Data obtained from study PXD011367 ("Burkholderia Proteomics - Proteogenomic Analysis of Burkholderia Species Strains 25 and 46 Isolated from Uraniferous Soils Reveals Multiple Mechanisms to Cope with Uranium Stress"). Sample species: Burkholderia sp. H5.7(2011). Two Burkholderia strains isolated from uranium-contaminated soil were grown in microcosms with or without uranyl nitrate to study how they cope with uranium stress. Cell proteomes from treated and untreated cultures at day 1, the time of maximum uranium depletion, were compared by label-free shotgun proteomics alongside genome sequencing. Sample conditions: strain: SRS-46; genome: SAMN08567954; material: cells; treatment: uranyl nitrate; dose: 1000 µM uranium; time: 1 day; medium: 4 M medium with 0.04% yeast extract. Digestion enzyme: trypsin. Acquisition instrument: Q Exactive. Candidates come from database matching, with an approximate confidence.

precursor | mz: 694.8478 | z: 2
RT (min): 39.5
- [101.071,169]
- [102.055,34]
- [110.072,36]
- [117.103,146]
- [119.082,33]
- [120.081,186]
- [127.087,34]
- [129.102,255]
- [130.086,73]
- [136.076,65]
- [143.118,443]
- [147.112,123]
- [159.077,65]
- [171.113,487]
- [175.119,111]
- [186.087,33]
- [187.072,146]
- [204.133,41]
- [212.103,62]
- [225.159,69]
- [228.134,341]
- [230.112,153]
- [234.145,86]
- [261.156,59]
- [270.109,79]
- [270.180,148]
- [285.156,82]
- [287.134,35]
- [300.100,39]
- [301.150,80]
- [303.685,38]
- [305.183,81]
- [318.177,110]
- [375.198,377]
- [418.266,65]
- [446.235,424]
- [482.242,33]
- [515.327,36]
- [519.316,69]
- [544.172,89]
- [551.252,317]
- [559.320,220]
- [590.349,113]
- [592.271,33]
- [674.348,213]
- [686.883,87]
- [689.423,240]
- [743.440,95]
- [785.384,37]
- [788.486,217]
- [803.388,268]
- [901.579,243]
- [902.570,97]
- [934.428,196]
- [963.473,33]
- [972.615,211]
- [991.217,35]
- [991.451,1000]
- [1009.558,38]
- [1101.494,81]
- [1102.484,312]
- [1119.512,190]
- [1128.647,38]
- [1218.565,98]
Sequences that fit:
#1 GIVQGMEDIAGGGGK - near certain
Chemical formula: C57H97N17O21S; Share of listed intensity explained: 66%; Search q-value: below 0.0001; Measured neutral mass: 1387.681 Da
Fragment matches: 101.071 imm(Q); 102.055 imm(E); 129.102 y1-H2O+; 130.086 y1-NH3+; 143.118 a2+; 147.112 y1+; 171.113 b2+; 186.087 int. QG; 204.133 y2+; 228.134 int. VQ; 261.156 y3+; 270.180 b3+; 285.156 int. VQG; 301.150 y4-NH3+; 318.177 y4+; 375.198 y5+; 446.235 y6+; 551.252 y12-H2O++; 559.320 y7+; 674.348 y8+; 785.384 y9-H2O+; 803.388 y9+; 934.428 y10+; 991.451 y11+; 1101.494 y12-H2O+; 1102.484 y12-NH3+; 1119.512 y12+; 1218.565 y13+
Probable second peptide in the scan: GETQALVVATLGTK (2+), giving 187.072 b2+; 305.183 y3+; 418.266 y4+; 519.316 y5+; 590.349 y6+; 689.423 y7+; 788.486 y8+